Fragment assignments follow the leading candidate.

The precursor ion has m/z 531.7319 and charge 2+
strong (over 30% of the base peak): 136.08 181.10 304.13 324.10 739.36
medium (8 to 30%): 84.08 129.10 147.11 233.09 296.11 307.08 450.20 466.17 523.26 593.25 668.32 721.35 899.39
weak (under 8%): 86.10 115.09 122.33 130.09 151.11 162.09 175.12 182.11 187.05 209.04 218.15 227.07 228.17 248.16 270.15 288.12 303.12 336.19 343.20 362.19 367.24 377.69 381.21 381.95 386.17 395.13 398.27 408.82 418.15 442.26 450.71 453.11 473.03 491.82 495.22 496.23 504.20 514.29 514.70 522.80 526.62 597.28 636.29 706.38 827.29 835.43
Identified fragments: 84.08 imm(K-NH3); 129.10 y1-H2O; 130.09 y1-NH3; 136.08 imm(Y); 147.11 y1; 218.15 y2; 288.12 internal-ATD; 296.11 a2; 324.10 b2; 381.21 y3; 395.13 b3; 450.20 y8^2; 466.17 b4; 496.23 y4; 597.28 y5; 668.32 y6; 721.35 y7-H2O; 739.36 y7; 827.29 b7-H2O; 899.39 y8
Rank 1: YC(cam)AATDYAK, almost certain
Chemical formula: C46H67N11O16S; Calculated monoisotopic mass: 1061.4488 Da; Mass error: +0.4 ppm; Intensity explained: 60%; Bonds covered: 8 of 8; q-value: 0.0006; Precursor neutral mass: 1061.449 Da; Order taken from the database: none

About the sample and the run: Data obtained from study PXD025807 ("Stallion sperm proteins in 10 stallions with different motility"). Sample: Equus caballus. Sample details: material: spermatozoa; method: reversed-phase UHPLC, positive ESI, Q-TOF, auto MS/MS, label-free. The proteins were cleaved with trypsin. Spectra were acquired by CID fragmentation.